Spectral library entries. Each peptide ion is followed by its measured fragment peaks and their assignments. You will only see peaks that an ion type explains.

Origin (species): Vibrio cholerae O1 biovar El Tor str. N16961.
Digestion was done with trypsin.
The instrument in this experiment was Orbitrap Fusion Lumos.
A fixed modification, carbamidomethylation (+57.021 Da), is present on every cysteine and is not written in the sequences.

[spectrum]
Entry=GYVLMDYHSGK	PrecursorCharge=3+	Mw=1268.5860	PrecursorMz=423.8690
m/z  int  label
104.05  5  immonium M
110.07  9  immonium H
129.10  10  y1-18
130.09  5  y1-17
136.08  100  immonium Y
147.11  7  y1
185.17  27  int. VL-28
193.10  78  a2
213.16  9  int. VL
221.09  17  b2
291.17  9  y3
320.16  4  b3
416.16  5  int. DYH
419.18  5  y7^2
428.22  9  y4
475.73  5  y8^2
591.29  13  y5
706.32  27  y6
819.35  4  y7-18
837.36  33  y7
950.44  7  y8
Probability correct: 99%

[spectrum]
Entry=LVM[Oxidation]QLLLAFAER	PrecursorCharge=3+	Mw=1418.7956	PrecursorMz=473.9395
m/z  int  label
120.08  90  immonium F
175.12  38  y1
185.16  12  a2
191.12  33  int. AF-28
219.11  14  int. AF
276.10  17  int. M[Oxidation]Q
342.18  14  b3-18
360.19  13  b3
375.20  35  y3
389.19  15  int. M[Oxidation]QL
522.27  74  y4
593.30  100  y5
601.34  40  b5
706.39  59  y6
714.42  22  b6
Probability correct: 99%

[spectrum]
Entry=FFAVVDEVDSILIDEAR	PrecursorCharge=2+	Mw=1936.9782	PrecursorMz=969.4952
m/z  int  label
120.08  100  immonium F
175.12  54  y1
201.12  28  int. SI
219.11  21  int. FA
246.16  42  y2
267.15  64  a2
295.14  80  b2
318.18  26  int. FAV
366.18  83  b3
375.20  21  y3
490.23  24  y4
916.51  37  y8
1031.54  43  y9
1130.60  40  y10
1374.67  70  y12
1473.75  63  y13
Probability correct: 99%

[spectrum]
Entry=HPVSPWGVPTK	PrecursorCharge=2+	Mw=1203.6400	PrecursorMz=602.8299
m/z  int  label
110.07  65  immonium H
129.10  27  y1-18
130.09  13  y1-17
147.11  33  y1
169.13  22  int. PV-28
197.13  14  int. PV
199.11  14  int. PT
235.12  45  b2
248.16  17  y2
316.18  27  b3-18
327.20  12  y3-18
345.21  100  y3
440.23  12  int. PWGV
534.30  20  y10^2
593.82  76  precursor-18^2
743.37  15  b7-18
761.36  24  b7
784.43  27  y7
842.43  49  b8-18
860.44  39  b8
871.47  47  y8
970.53  24  y9
1067.59  46  y10
Probability correct: 99%